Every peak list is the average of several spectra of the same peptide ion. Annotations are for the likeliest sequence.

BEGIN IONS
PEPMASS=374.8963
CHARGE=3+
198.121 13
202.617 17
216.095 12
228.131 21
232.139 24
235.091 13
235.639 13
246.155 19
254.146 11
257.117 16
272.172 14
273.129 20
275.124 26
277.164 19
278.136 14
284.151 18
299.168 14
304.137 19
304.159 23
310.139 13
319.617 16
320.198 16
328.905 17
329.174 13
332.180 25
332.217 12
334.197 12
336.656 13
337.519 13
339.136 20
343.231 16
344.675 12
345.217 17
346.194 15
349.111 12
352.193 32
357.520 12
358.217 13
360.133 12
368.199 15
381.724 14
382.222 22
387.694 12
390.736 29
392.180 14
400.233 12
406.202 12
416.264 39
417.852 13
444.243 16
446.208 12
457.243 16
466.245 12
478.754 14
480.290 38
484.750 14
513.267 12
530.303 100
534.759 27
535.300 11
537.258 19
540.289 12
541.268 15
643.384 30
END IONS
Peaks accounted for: y2 +AR = 246.155, y3 +V = 345.217, y4 +A = 416.264, y5 +N = 530.303, y6 +I = 643.384, b3 +KTL = 343.231, b4 +H = 480.290, y5-NH3 = 513.267, b4-NH3++ = 232.139, int INA = 299.168, int TLH = 352.193
Peptide candidates:
- KTLHINAVAR	0.99
Mods: none; Monoisotopic mass: 1121.6669 Da; Residues whose order the peaks leave open: K1-L3, A9-R10

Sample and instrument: In terms of species, the sample is from Zea mays. Peptide fragmentation: CID.